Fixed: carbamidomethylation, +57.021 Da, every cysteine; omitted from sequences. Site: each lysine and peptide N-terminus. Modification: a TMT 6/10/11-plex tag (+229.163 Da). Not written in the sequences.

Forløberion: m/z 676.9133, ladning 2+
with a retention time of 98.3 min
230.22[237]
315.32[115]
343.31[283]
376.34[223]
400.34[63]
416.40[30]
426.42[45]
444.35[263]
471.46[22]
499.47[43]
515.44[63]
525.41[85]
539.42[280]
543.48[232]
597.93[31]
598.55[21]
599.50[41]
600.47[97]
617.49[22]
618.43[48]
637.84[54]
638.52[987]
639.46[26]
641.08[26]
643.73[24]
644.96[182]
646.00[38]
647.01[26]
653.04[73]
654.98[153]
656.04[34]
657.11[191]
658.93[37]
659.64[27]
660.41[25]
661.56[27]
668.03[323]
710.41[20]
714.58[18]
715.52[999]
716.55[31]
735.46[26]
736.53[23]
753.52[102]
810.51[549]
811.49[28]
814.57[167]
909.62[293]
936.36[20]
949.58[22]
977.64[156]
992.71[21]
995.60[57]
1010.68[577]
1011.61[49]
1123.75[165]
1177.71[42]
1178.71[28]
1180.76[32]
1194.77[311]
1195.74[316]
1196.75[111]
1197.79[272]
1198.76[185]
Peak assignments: 715.52 is b5, 638.52 is y3, 1010.68 is y7, 810.51 is y5, 668.03 is parent-H2O++, 909.62 is y6, 343.31 is b1, 539.42 is y2, 444.35 is b2, 543.48 is b3, 376.34 is y1, 814.57 is b6, 977.64 is b7, 315.32 is a1, 753.52 is y4, 600.47 is b4, 525.41 is b3-H2O, 515.44 is a3, 1011.61 is y7 isotope, 426.42 is b2-H2O, 716.55 is b5 isotope, 416.40 is a2, 811.49 is y5 isotope, 735.46 is y4-H2O, 639.46 is y3 isotope, 992.71 is y7-H2O
Candidate peptides: {"LTVGDVYK": "99%"}
Mods: only the fixed ones; Molecular formula: C57[13C]8H107N11[15N]2O17; Error: +0.3 ppm; Cleavages seen: 7 of 7; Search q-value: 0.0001; Observed mass: 1351.812 Da; Residues whose order the peaks leave open: none

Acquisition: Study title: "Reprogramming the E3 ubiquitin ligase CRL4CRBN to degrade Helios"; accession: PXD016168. Species sampled: Homo sapiens. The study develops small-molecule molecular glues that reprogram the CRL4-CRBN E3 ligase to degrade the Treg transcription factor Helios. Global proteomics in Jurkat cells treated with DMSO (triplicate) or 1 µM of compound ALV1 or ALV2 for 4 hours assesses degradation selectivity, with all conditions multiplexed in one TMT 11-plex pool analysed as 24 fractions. Sample conditions: run type: fraction series; strain: Jurkat; material: cells; health: T-cell acute lymphoblastic leukemia cell line; time: 4 hours; tmt channels: vehicle (DMSO) x3, ALV1 1 µM, ALV2 1 µM; fraction: 21. Proteins were subjected to digestion with trypsin. Mass spectrometer Orbitrap Fusion Lumos, fragmentation CID. Low-resolution MS/MS; allow 0.5 m/z on fragment masses.